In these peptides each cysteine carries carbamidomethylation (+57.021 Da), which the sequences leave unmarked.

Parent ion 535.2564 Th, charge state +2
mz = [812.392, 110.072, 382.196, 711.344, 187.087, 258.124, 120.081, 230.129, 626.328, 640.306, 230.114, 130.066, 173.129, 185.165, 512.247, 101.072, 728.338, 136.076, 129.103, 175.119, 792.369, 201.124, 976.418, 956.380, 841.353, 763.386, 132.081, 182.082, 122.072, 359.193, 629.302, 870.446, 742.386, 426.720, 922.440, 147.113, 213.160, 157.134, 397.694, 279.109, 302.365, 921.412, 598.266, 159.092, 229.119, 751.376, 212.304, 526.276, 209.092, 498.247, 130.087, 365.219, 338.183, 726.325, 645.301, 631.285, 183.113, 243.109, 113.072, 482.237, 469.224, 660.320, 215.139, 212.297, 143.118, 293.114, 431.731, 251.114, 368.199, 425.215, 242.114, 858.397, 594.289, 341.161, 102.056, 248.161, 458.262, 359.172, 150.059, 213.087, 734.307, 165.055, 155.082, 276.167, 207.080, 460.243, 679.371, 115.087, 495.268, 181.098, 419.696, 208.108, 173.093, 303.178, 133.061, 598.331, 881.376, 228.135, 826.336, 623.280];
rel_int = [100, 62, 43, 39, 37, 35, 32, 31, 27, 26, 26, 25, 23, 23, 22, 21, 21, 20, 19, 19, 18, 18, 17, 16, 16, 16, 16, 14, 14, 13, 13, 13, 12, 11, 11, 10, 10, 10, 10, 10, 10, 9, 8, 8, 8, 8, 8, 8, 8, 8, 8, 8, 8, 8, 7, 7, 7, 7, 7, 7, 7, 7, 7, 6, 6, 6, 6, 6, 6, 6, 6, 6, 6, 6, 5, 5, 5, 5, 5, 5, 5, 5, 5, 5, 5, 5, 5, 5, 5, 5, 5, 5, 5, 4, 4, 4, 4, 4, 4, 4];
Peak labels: 101.072 Q immonium, 136.076 Y immonium, 159.092 W immonium, 175.119 y_1, 230.129 a_2, 258.124 b_2, 338.183 y_2, 341.161 b_3-H2O, 359.172 b_3, 397.694 y_7-H2O^2, 425.215 y_3, 512.247 y_4, 623.280 y_5-NH3, 640.306 y_5, 645.301 b_6, 711.344 y_6, 812.392 y_7
Best candidate: AWTAQSSYR
Assignment confidence: confident, 99%
Mods: none | Molecular formula: C47H68N14O15 | Monoisotopic mass: 1068.4989 Da | Error: -0.6 ppm | Matched intensity: 29% | Cleavages seen: 7 of 8 | Neutral mass: 1068.498 Da | Order taken from the database: A1-W2

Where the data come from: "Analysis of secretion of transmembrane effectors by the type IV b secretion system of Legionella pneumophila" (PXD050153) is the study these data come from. The sample was taken from Legionella pneumophila. The proteins were cleaved with trypsin. MS instrument: Q Exactive | fragmentation: HCD.